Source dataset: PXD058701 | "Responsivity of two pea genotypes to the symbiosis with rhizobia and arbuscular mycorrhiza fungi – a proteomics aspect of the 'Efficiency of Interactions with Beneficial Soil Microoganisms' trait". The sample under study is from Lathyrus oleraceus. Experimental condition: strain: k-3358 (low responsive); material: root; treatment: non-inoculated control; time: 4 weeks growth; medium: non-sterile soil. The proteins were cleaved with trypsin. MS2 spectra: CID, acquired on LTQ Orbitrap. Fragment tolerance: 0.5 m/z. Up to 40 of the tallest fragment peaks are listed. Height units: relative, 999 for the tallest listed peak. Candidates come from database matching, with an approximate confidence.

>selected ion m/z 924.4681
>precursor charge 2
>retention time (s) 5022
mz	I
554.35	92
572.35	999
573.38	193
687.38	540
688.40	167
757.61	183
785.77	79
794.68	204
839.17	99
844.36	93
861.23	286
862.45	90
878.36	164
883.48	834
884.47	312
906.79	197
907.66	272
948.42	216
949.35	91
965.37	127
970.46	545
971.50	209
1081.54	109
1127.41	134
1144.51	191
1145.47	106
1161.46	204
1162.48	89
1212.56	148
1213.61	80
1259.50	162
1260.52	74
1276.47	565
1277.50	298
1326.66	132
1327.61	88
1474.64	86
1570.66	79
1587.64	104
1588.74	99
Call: IFNFNNQSPVDPTLNK, probability 99%
Modified residues: none
Formula: C83H126N22O26
Mass error: +0.2 ppm
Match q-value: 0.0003
Observed mass: 1846.922 Da
Assigned peaks: 572.35 -> y5+; 687.38 -> y6+; 883.48 -> y8+; 970.46 -> y9+; 1212.56 -> y11+; 1326.66 -> y12+; 794.68 -> y14++; 878.36 -> b7+; 965.37 -> b8+; 1161.46 -> b10+; 1276.47 -> b11+; 1474.64 -> b13+; 554.35 -> y5-H2O+; 1081.54 -> y10-NH3+; 861.23 -> b7-NH3+; 948.42 -> b8-NH3+; 1144.51 -> b10-NH3+; 1259.50 -> b11-NH3+; 1587.64 -> y14+ or b14+; 573.38 -> y5+ M+1; 688.40 -> y6+ M+1; 884.47 -> y8+ M+1; 949.35 -> b8-NH3+ M+1; 971.50 -> y9+ M+1; 1145.47 -> b10-NH3+ M+1; 1162.48 -> b10+ M+1; 1213.61 -> y11+ M+1; 1260.52 -> b11-NH3+ M+1; 1277.50 -> b11+ M+1; 1327.61 -> y12+ M+1